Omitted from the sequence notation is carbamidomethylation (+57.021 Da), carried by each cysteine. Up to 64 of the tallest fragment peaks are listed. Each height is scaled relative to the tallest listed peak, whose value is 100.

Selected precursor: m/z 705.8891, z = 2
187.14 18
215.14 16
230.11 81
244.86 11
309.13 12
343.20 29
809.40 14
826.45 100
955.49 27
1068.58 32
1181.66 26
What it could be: {"QTLEILKYM(+15.99)QK": "high"}
Modified residues: oxidation on M9 | Bonds covered: 3 of 10 | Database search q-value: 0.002 | Stretches of unproven order: Q1-T2, E4-I5, L6-K11
Ions assigned: y6 at 826.45, b2 at 230.11, y8 at 1068.58, b3 at 343.20, y9 at 1181.66, internal TL-CO at 187.14, internal TL at 215.14

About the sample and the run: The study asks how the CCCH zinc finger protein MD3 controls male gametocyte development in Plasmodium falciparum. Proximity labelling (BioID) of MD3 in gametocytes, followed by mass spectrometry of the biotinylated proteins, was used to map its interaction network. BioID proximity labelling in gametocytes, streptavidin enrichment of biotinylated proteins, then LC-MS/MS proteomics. Conditions of this sample: organism: Plasmodium falciparum. Enzyme used for proteolysis: trypsin. Fragmented using HCD.